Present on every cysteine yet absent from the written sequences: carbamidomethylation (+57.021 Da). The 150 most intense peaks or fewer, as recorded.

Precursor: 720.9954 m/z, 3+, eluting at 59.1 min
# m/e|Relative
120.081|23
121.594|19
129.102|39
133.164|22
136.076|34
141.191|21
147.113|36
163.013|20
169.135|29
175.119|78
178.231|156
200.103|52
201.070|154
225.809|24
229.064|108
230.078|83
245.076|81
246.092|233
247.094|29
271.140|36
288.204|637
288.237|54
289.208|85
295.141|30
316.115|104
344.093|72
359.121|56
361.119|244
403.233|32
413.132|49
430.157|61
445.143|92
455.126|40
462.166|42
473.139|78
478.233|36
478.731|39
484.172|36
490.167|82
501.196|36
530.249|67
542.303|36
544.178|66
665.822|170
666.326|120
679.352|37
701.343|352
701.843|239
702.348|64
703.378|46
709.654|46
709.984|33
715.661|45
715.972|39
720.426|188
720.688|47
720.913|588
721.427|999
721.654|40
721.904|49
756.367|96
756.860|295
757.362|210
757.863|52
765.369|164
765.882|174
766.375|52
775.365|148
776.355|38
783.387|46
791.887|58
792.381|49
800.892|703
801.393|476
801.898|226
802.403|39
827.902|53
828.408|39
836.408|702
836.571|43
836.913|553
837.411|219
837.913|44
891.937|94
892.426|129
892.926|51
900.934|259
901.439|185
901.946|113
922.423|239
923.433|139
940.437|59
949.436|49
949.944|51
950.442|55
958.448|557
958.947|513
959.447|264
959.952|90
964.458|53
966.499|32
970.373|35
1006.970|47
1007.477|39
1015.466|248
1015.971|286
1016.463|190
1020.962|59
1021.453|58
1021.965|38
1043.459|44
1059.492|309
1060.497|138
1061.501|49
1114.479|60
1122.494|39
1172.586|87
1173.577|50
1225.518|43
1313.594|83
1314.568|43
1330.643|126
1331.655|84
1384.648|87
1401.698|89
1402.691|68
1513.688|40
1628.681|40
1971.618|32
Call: MNDEAAQAGTLHFNEEDLR
P(correct): 99%
Not ruled out: nothing close
Modifications: none | Formula: C89H137N27O34S | Precursor mass error: +4.7 ppm | Explained intensity: 73% | Backbone bonds with an ion: 15 of 18 | Species: Mus musculus | Measured neutral mass: 2159.964 Da | Order not shown by the fragments: G9-T10, N14-E16
Fragment matches: 120.081 -> imm. F, 175.119 -> y1, 200.103 -> AQ internal, 229.064 -> b2-NH3, 230.078 -> ND internal, 245.076 -> DE internal, 246.092 -> b2, 247.094 -> b2 M+1, 271.140 -> AAQ internal, 288.204 -> y2, 289.208 -> y2 M+1, 316.115 -> DEA internal, 344.093 -> b3-NH3, 359.121 -> NDE internal, 361.119 -> b3, 403.233 -> y3, 430.157 -> NDEA internal, 462.166 -> a4, 473.139 -> b4-NH3, 490.167 -> b4, 530.249 -> y8++, 544.178 -> b5-NH3, 665.822 -> y11++, 666.326 -> y11++ M+1, 701.343 -> y12++, 701.843 -> y12++ M+1, 702.348 -> y12++ M+2, 756.367 -> y13-H2O++, 756.860 -> y13-NH3++, 757.362 -> y13-NH3++ M+1, 757.863 -> y13-NH3++ M+2, 765.369 -> y13++, 775.365 -> y6, 791.887 -> y14-H2O++, 800.892 -> y14++, 801.393 -> y14++ M+1, 801.898 -> y14++ M+2, 802.403 -> y14++ M+3, 827.902 -> y15-NH3++, 828.408 -> y15-NH3++ M+1, 836.408 -> y15++, 836.913 -> y15++ M+1, 837.411 -> y15++ M+2, 837.913 -> y15++ M+3, 891.937 -> y16-H2O++, 892.426 -> y16-NH3++, 892.926 -> y16-NH3++ M+1, 900.934 -> y16++, 901.439 -> y16++ M+1, 901.946 -> y16++ M+2, 922.423 -> y7, 923.433 -> y7 M+1, 949.436 -> y17-H2O++, 949.944 -> y17-H2O++ M+1, 950.442 -> y17-H2O++ M+2, 958.448 -> y17++, 958.947 -> y17++ M+1, 959.447 -> y17++ M+2, 959.952 -> y17++ M+3, 1006.970 -> y18-NH3++, 1007.477 -> y18-NH3++ M+1, 1015.466 -> y18++, 1015.971 -> y18++ M+1, 1059.492 -> y8, 1060.497 -> y8 M+1, 1061.501 -> y8 M+2, 1172.586 -> y9, 1313.594 -> y11-NH3, 1330.643 -> y11, 1331.655 -> y11 M+1, 1384.648 -> y12-NH3, 1401.698 -> y12, 1402.691 -> y12 M+1

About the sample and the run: The sample was obtained from Mus musculus. The sample: strain: MIN6; material: small extracellular vesicles from beta cells. The proteins had been digested by trypsin. Measured on Orbitrap Fusion Lumos (HCD).